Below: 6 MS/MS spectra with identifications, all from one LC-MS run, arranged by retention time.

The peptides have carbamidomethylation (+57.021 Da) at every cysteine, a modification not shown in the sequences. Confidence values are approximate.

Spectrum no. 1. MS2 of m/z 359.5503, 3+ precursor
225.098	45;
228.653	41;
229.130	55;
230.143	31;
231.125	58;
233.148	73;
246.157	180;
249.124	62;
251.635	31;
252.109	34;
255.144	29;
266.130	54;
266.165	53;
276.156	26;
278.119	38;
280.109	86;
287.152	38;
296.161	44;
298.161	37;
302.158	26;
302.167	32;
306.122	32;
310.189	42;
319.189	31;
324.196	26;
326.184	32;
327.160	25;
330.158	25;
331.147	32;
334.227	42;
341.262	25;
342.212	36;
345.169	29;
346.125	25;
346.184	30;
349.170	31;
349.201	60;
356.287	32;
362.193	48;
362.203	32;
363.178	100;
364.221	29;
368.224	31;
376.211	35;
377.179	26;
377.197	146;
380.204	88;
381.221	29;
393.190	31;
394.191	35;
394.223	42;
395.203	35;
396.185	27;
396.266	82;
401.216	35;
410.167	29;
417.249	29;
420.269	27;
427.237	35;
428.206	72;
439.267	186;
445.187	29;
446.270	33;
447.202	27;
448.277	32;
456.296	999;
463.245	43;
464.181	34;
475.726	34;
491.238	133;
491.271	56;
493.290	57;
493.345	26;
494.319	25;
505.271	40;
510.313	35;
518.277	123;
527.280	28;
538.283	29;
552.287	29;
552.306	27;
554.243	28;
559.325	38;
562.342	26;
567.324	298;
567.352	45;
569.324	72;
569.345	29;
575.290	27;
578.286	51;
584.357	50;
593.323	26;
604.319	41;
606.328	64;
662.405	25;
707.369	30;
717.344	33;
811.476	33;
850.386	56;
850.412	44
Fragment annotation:
y(2) +AR	246.157
y(4) +PL	456.296
y(4) 2+	228.653
y(5) +Q	584.357
y(7) +NL	811.476
b(2) +KH	266.165
b(3) +N	380.204
b(4) +L	493.290
y(2)-NH3	229.130
y(3)-NH3	342.212
y(4)-NH3	439.267
y(5)-NH3	567.324
b(3)-H2O	362.193
b(3)-NH3	363.178
b(5)-NH3	604.319
b(5)-H2O 2+	302.167
int. HN	252.109
Top hit: KHNLQPLAR
Certainty: 0.95
Lower-ranked matches: none close
PTMs: none
Share of listed intensity explained: 41%
Source protein: 3-ketoacyl-CoA thiolase, mitochondrial (BJG266_LOCUS447, A0A813PFG6)

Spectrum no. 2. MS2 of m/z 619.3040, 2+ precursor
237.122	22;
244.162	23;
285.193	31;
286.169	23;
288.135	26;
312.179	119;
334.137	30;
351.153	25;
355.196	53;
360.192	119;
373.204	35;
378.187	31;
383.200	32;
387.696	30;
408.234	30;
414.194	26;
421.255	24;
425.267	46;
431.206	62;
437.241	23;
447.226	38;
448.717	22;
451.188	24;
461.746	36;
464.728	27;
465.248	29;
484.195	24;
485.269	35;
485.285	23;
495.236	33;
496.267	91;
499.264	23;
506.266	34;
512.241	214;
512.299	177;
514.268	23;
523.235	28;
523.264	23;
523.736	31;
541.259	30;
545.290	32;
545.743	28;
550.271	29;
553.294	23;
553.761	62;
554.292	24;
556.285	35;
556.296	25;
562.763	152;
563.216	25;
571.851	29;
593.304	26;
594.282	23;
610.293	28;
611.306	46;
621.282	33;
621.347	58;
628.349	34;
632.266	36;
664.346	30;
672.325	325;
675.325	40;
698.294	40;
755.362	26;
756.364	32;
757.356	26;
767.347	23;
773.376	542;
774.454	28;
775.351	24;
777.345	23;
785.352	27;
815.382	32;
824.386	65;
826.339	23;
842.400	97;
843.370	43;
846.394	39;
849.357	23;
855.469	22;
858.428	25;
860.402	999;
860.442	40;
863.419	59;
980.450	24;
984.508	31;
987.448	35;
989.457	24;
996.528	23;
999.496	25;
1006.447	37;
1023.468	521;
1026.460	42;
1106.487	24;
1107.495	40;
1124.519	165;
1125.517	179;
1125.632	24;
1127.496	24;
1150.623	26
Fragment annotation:
y(2) +HR	312.179
y(3) +I	425.267
y(4) +S	512.299
y(5) +C	672.325
y(6) +T	773.376
y(7) +S	860.402
y(8) +Y	1023.468
y(8) 2+	512.241
y(9) +T	1124.519
y(9) 2+	562.763
y(3)-NH3	408.234
y(6)-H2O	755.362
y(6)-H2O 2+	378.187
y(7)-H2O	842.400
y(7)-NH3	843.370
y(8)-NH3	1006.447
y(9)-H2O	1106.487
y(9)-NH3	1107.495
y(9)-H2O 2+	553.761
b(3)-H2O	360.192
b(4)-H2O	447.226
b(9)-H2O 2+	523.235
prec-H2O 2+	610.293
b(9)-H2O 2+ 13C	523.736
y(9) 13C	1125.517
Top hit: LTYSTCSIHR
Certainty: 0.99
Lower-ranked matches: none close
PTMs: only the fixed ones
Share of listed intensity explained: 63%

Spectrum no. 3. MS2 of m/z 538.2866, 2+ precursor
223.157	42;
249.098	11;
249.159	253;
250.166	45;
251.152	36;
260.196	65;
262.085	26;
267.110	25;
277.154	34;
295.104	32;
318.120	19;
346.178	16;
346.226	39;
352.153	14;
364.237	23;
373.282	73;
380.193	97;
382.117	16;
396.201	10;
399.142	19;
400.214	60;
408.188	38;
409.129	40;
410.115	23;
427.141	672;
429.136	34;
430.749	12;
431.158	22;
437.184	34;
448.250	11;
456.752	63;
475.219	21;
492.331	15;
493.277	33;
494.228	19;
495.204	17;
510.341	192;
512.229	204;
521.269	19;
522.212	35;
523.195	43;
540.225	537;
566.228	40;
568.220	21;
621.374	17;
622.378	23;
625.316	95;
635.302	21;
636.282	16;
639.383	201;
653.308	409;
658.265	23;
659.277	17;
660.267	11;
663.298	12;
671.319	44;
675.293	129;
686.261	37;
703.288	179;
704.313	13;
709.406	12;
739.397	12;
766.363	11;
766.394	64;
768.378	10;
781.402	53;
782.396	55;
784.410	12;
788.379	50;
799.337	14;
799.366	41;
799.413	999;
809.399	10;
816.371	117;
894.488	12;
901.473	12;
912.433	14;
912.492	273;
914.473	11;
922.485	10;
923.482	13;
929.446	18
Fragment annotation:
y(2) +LK	260.196
y(3) +I	373.282
y(4) +H	510.341
y(5) +E	639.383
y(6) +C	799.413
y(6) 2+	400.214
y(7) +I	912.492
y(7) 2+	456.752
b(2) +YI	277.154
b(3) +C	437.184
b(4) +E	566.228
b(5) +H	703.288
b(6) +I	816.371
b(7) +L	929.446
y(4)-H2O	492.331
y(5)-H2O	621.374
y(6)-H2O	781.402
y(7)-H2O	894.488
a(2)	249.159
a(5)	675.293
a(6)	788.379
int. HI-CO	223.157
int. EH-H2O	249.098
int. HI	251.152
int. EH	267.110
int. HIL	364.237
int. EHI	380.193
int. CEH-H2O	409.129
int. CEH	427.141
int. EHIL	493.277
int. ICEH	540.225
Top hit: YICEHILK
Certainty: 0.99
Lower-ranked matches: none close
PTMs: only the fixed ones
Share of listed intensity explained: 71%

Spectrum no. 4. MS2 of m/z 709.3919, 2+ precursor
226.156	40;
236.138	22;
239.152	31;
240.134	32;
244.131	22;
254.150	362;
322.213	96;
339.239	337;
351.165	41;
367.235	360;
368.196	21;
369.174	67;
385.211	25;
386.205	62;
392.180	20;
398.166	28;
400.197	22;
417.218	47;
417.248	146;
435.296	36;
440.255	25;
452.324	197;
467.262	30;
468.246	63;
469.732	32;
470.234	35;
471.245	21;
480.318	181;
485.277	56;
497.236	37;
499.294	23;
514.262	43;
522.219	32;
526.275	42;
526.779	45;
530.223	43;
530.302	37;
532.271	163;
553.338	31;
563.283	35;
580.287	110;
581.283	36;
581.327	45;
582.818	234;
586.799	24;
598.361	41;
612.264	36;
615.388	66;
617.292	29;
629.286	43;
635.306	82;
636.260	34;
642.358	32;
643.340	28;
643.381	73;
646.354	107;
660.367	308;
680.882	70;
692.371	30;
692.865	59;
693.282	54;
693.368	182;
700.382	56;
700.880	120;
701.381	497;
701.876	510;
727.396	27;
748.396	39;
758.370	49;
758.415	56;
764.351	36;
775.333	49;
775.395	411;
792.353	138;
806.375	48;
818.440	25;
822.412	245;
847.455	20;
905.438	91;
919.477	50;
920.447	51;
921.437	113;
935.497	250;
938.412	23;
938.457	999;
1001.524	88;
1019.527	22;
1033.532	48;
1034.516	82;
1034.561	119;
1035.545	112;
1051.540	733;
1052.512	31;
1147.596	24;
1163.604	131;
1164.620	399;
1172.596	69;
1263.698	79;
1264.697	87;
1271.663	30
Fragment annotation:
y(4)	417.248
y(5) +D	532.271
y(6) +K	660.367
y(7) +D	775.395
y(8) +Y	938.457
y(8) 2+	469.732
y(9) +I	1051.540
y(9) 2+	526.275
y(10) +I	1164.620
y(10) 2+	582.818
y(11) +V	1263.698
y(12) 2+ +P	680.882
b(3) +GPV	254.150
b(4) +I	367.235
b(5) +I	480.318
b(6) +Y	643.381
b(7) +D	758.415
b(9) +KD	1001.524
b(11) +NG	1172.596
b(11) 2+	586.799
b(12) +V	1271.663
y(5)-H2O	514.262
y(6)-H2O	642.358
y(6)-NH3	643.340
y(7)-NH3	758.370
y(8)-H2O	920.447
y(8)-NH3	921.437
y(9)-H2O	1033.532
y(9)-NH3	1034.516
y(10)-NH3	1147.596
b(3)-H2O	236.138
a(3)	226.156
a(4)	339.239
a(5)	452.324
a(6)	615.388
prec-H2O 2+	700.382
prec-NH3 2+	700.880
int. DK	244.131
int. IYD	392.180
int. YDKD	522.219
y(8) 2+ 13C	470.234
y(9) 2+ 13C	526.779
y(11) 13C	1264.697
Top hit: GPVIIYDKDNGVK
Certainty: 0.99
Lower-ranked matches: none close
PTMs: none
Share of listed intensity explained: 60%

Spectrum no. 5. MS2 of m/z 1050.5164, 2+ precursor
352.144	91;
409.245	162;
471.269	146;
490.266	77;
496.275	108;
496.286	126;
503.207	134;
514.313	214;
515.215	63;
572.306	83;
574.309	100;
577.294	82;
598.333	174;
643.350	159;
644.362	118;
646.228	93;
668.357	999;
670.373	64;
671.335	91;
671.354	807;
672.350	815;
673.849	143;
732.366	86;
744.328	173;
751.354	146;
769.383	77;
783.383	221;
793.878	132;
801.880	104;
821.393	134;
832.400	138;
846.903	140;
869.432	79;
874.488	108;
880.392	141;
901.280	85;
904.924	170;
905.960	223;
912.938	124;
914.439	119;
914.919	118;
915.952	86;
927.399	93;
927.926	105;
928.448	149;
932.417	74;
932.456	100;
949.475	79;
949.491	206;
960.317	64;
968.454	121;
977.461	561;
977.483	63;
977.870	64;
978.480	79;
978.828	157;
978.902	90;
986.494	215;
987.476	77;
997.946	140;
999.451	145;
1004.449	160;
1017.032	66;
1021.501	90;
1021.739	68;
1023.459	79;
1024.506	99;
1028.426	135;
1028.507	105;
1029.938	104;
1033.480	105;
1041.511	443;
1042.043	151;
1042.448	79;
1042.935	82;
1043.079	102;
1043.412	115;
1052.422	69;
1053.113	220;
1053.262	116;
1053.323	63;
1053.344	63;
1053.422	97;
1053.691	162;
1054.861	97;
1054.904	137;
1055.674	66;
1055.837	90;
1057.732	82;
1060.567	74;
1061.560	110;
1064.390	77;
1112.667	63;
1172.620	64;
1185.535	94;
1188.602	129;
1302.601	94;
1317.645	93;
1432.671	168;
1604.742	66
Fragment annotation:
y(3) +YVK	409.245
y(4) +S	496.275
y(6) +AT	668.357
y(7) +D	783.383
b(5)	471.269
b(7) +AE	671.354
b(11)	1188.602
b(12) +E	1317.645
b(13) +D	1432.671
b(15) +AT	1604.742
b(17) 2+ +SY	927.926
b(18) 2+ +V	977.461
y(9)-H2O	1023.459
b(9)-NH3	914.439
b(15)-H2O 2+	793.878
b(18)-H2O 2+	968.454
a(7)	643.350
prec-H2O 2+	1041.511
Top hit: RGAVSAEPYKEEDATSYVK
Certainty: 0.99
Lower-ranked matches: none close
PTMs: none
Share of listed intensity explained: 32%

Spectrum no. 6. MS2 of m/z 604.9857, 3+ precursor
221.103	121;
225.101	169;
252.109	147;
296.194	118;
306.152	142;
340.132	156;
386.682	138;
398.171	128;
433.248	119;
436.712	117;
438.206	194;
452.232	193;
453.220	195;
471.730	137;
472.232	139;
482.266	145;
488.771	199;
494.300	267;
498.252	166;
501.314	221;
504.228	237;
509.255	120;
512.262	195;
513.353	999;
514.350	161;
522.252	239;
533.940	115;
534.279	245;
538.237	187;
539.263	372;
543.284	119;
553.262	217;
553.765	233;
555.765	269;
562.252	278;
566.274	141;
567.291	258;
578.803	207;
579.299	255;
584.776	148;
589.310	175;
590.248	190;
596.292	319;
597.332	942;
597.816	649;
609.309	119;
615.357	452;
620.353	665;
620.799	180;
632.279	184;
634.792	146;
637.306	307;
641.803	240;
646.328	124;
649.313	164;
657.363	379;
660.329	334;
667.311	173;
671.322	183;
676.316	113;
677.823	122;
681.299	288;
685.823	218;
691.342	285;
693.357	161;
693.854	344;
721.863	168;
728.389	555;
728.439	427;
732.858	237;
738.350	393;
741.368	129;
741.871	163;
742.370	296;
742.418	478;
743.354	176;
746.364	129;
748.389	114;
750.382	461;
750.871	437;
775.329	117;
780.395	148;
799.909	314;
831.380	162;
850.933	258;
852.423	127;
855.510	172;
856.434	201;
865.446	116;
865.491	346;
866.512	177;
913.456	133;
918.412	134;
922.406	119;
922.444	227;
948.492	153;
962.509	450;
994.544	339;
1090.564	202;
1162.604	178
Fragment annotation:
y(4)	494.300
y(5) +Y	657.363
y(6) +A	728.389
y(7) +H	865.446
y(8) +P	962.509
y(10) +GA	1090.564
y(13) 2+ +HSA	693.357
y(14) 2+ +G	721.863
y(15) 2+ +G	750.382
y(16) 2+ +V	799.909
y(17) 3+ +T	567.291
b(9)	780.395
b(11) +AP	948.492
b(12) 2+ +H	543.284
b(13) 2+ +A	578.803
b(14) 2+ +Y	660.329
b(15) 2+ +Y	741.871
y(15)-H2O 2+	741.368
b(3)-H2O	296.194
b(12)-H2O 2+	534.279
b(15)-H2O 2+	732.858
int. GGH	252.109
int. AYY	398.171
int. PHAYY	632.279
b(13) 2+ 13C	579.299
Top hit: ITVGGHSAGAPHAYYLAK
Certainty: 0.99
Lower-ranked matches: none close
PTMs: none
Share of listed intensity explained: 25%

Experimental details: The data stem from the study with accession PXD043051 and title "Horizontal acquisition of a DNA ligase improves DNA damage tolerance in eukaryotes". Derived from Adineta vaga. Recorded for this sample: material: whole animal soluble protein extract. Protein digestion was performed with trypsin. MS used: timsTOF Pro.